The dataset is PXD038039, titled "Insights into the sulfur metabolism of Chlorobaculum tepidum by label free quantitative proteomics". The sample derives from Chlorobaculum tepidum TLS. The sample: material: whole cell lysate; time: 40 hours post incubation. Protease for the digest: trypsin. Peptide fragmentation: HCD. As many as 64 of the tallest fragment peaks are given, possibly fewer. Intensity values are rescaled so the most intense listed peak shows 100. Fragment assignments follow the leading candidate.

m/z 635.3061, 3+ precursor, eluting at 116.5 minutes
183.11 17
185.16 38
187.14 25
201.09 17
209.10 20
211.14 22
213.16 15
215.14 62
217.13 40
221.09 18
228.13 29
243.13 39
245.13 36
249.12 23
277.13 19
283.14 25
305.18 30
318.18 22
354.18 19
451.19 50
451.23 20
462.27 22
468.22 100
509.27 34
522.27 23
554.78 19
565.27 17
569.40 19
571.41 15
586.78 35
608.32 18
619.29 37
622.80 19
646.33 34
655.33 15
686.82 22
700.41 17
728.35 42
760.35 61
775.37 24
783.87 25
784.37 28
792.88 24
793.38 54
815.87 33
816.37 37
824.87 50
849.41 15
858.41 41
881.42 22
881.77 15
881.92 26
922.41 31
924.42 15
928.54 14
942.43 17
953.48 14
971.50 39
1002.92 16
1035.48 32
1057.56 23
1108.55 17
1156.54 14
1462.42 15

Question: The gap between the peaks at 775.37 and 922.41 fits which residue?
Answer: A gap of 147.04 fits methionine (M) with oxidation, residue mass 147.04.

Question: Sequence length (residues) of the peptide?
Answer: The peptide is 17 residues long.

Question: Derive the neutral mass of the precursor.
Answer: 1902.896 Da; that is (m/z − 1.00728) times 3.

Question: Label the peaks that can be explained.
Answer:
y3 +GTK: 305.18
y5 +GF: 509.27
y6 +H: 646.33
y7 +E: 775.37
y8 +M[Oxidation]: 922.41
y9 +L: 1035.48
y10^2+ +H: 586.78
y12^2+ +EA: 686.82
y13^2+ +F: 760.35
y14^2+ +E: 824.87
y15^2+ +L: 881.42
b10^2+: 565.27
y8-CH4SO: 858.41
y9-CH4SO: 971.50
y10-CH4SO: 1108.55
y10-CH4SO^2+: 554.78
y13-CH4SO^2+: 728.35
y14-CH4SO^2+: 792.88
y14-H2O^2+: 815.87
y14-NH3^2+: 816.37
y15-CH4SO^2+: 849.41
int EAHL: 451.23
y15^2+ iso1: 881.92

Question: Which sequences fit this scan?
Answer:
  AALEFEAHLM[Oxidation]EHGFGTK: near certain